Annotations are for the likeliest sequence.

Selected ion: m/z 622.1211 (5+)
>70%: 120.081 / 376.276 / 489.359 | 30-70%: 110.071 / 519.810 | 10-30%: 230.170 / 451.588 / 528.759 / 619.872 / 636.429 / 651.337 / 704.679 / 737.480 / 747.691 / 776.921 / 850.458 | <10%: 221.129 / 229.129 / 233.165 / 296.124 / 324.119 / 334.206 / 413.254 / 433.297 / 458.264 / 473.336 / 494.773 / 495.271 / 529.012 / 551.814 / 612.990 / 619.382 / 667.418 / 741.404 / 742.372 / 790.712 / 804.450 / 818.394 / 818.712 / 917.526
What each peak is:
* 376.276 = y1 +K(+229.16)
* 489.359 = y2 +L
* 636.429 = y3 +F
* 737.480 = y4 +T
* 519.810 = b7(2+)
* 704.679 = b16(3+)
* 747.691 = b17(3+) +E
* 790.712 = b18(3+) +E
* 110.071 = imm. H
* 120.081 = imm. F
* 230.170 = intact tag
Assignment: (+229.16)-LVRPEVDVM(+15.99)C(+57.02)T(-18.01)AFHDNEETFLK(+229.16)
Confidence: outside chance
Competing matches: (+229.16)-LVRPEVDVM(+15.99)C(+57.02)TAFHDNEE(-18.01)TFLK(+229.16) [outside chance]; (+229.16)-LVRPEVDVM(+15.99)C(+57.02)TAFHDNE(-18.01)ETFLK(+229.16) [outside chance]; (+229.16)-LVRPEVDVM(+15.99)C(+57.02)TAFHD(-18.01)NEETFLK(+229.16) [outside chance]
The peaks do not settle the modification site.
Observed mass: 3105.569 Da

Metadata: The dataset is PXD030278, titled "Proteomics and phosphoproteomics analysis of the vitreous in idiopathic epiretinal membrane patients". Sample species: Homo sapiens. The protease here was trypsin. Run on Orbitrap Exploris 480, fragmented with HCD.